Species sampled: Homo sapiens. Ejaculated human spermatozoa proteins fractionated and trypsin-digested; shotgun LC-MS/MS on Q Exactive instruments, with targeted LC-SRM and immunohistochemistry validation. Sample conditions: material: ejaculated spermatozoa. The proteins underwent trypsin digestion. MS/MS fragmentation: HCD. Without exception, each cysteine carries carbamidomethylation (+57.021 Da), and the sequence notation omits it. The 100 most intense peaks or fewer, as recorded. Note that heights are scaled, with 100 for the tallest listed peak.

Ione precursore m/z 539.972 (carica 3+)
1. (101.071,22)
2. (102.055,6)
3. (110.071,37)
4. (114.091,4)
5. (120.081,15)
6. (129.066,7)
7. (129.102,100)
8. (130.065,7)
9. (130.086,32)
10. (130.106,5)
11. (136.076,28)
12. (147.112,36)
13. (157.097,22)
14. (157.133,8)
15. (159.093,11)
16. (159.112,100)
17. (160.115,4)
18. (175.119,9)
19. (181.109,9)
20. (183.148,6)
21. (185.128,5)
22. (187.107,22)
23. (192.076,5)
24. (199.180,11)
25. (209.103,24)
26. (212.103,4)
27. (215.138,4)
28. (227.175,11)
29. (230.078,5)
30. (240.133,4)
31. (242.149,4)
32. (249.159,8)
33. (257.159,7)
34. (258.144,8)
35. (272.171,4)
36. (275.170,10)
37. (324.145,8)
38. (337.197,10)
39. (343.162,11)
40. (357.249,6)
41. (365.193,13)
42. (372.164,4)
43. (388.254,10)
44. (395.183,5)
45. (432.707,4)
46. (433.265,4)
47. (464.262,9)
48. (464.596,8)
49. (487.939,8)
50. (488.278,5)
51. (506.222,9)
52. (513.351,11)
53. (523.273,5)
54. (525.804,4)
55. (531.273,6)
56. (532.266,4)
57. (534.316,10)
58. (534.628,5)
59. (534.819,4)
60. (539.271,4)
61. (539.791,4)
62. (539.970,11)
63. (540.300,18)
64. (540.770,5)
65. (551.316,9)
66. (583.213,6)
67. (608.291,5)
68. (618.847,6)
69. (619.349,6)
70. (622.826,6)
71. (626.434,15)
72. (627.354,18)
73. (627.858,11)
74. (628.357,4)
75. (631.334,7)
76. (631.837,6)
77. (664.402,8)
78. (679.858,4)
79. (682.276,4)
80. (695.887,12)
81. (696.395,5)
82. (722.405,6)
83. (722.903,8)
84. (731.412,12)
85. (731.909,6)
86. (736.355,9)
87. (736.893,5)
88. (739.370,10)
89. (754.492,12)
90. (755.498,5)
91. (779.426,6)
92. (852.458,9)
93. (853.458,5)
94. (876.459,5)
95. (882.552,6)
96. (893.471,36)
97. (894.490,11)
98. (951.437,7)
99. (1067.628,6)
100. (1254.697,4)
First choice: GVAHWGQQQIRPIK
Estimated confidence: confident, 99%
Mods: none; Elemental formula: C73H116N24O18; Monoisotopic mass: 1616.8899 Da; Bonds covered: 12 of 13; Order taken from the database: G1-V2
What each peak is:
147.11 → y1
357.25 → y3
513.35 → y4
626.43 → y5
754.49 → y6
882.55 → y7
1067.63 → y9
534.32 → y9²⁺
627.35 → y10²⁺
695.89 → y11²⁺
464.26 → y11³⁺
731.41 → y12²⁺
487.94 → y12³⁺
157.10 → b2
365.19 → b4
608.29 → b6
736.36 → b7
432.71 → b8²⁺
631.33 → b11²⁺
679.86 → b12²⁺
130.09 → y1-NH3
433.27 → y7-NH3²⁺
525.80 → y9-NH3²⁺
618.85 → y10-NH3²⁺
129.10 → a2
337.20 → a4
539.97 → prec³⁺
181.11 → internal-AH-CO
209.10 → internal-AH
242.15 → internal-QI
324.15 → internal-HW
372.16 → internal-WGQ
395.18 → internal-AHW
101.07 → immonium Q
110.07 → immonium H
159.09 → immonium W
130.11 → a2 13C
464.60 → y11³⁺ 13C
488.28 → y12³⁺ 13C
534.82 → y9²⁺ 13C
540.30 → prec³⁺ 13C
619.35 → y10-NH3²⁺ 13C
627.86 → y10²⁺ 13C
628.36 → y10²⁺ 13C2
631.84 → b11²⁺ 13C
696.40 → y11²⁺ 13C
731.91 → y12²⁺ 13C
755.50 → y6 13C